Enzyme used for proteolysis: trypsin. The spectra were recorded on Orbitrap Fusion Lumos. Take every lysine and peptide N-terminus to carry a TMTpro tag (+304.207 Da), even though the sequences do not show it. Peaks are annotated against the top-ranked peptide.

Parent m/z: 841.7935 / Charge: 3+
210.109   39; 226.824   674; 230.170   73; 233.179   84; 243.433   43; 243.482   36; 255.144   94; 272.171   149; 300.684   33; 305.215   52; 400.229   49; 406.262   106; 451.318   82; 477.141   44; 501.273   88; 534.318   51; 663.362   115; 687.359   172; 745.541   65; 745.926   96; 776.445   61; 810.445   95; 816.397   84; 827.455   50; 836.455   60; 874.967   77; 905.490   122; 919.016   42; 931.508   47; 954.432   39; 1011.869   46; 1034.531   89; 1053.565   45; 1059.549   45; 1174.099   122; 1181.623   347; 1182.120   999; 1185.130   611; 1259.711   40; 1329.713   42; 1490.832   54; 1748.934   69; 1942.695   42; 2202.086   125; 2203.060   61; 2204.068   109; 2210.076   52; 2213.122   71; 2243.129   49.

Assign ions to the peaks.
y2-NH3 255.14
y2 272.17
tag ion 305.22
y3 400.23
b1 406.26
y4 501.27
b2 534.32
b3 663.36
y5 687.36
b4 776.45
y6 816.40
b5 905.49
b10 2+ 919.02
b6 1034.53
b12-H2O 2+ 1053.57
y14 2+ 1059.55

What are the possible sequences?
TQQ(deam)IEELQKEWTQPR
Confidence: highly likely

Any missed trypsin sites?
1 skipped, after K9.

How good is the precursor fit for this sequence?
The calculated m/z equals 841.7948; accordingly, the error equals -1.6 ppm.